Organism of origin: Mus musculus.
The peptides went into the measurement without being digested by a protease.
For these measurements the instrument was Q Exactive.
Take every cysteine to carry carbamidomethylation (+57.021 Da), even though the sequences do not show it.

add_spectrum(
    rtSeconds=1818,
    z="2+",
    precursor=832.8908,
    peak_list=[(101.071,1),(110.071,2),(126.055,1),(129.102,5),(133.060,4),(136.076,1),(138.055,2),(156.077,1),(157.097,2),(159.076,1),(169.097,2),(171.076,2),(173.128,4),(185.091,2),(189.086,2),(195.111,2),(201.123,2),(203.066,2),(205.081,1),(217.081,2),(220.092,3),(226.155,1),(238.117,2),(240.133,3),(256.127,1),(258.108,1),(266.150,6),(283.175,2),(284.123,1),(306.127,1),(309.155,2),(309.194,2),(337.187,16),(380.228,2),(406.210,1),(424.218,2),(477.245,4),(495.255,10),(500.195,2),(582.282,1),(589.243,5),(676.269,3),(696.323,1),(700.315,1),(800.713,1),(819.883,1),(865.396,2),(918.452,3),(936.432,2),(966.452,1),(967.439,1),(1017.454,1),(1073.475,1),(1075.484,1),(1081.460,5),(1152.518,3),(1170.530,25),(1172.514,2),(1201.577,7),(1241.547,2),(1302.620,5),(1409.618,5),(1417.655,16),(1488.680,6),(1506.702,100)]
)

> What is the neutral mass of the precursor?
Evaluating 2 × (m/z − 1.00728) gives 1663.767 Da.

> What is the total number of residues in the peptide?
It has 18 residues.

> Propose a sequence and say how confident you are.
ASPPAAPGPKDSPGETDA
Confidence: 0.99
Other possibilities: n/a

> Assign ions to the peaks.
157.097 = internal SP-28 | 159.076 = b2 | 169.097 = internal PA | 185.091 = internal SP | 189.086 = internal TD-28 | 195.111 = internal PP | 203.066 = internal DS | 205.081 = y2 | 217.081 = internal TD | 226.155 = internal PK | 238.117 = b3-18 | 240.133 = internal PAA | 256.127 = b3 | 266.150 = internal PPA | 283.175 = internal GPK | 284.123 = internal PGE | 306.127 = y3 | 337.187 = internal PPAA | 380.228 = internal PGPK | 406.210 = b5-18 | 424.218 = b5 | 477.245 = b6-18 | 495.255 = b6 | 500.195 = internal PGETD | 589.243 = y6 | 676.269 = y7 | 696.323 = y15-18^2 | 1073.475 = y11 | 1152.518 = y12-18 | 1170.530 = y12 | 1241.547 = y13 | 1488.680 = y16-18 | 1506.702 = y16

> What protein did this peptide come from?
Glutaminase kidney isoform, mitochondrial (Gls, D3Z7P3), residues 102 to 119.

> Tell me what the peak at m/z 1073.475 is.
The signal at m/z 1073.475 corresponds to y11, namely the last 11 residues (GPKDSPGETDA), charge 1+.

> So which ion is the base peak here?
mz=1506.702; ion=y16; description=the last 16 residues (PPAAPGPKDSPGETDA), charge 1+

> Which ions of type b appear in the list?
b2, b3, b5 and b6.